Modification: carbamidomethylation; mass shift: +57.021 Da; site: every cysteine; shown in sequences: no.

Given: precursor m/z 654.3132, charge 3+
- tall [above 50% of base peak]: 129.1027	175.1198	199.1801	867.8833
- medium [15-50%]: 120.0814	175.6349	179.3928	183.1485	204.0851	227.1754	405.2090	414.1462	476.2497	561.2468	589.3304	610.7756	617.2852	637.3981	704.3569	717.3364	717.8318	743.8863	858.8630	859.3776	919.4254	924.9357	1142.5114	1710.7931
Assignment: IIEGDKYGEDHDLATER
ID confidence: 0.99
Chemical formula: C83H129N23O32
Theoretical neutral mass: 1959.9174 Da
Matched intensity: 52%
Bonds covered: 8 of 16
Neutral mass: 1959.918 Da
Assignments:
- 199.1801: a2+
- 175.1198: y1+
- 867.8833: y15++
- 704.3569: y6+
- 1142.5114: y10+
- 589.3304: y5+
- 227.1754: b2+
- 717.8318: y12++ 13C
- 717.3364: y12++
- 476.2497: y4+
- 405.2090: y3+

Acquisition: Digestion enzyme: trypsin. Instrument of acquisition: Q Exactive HF.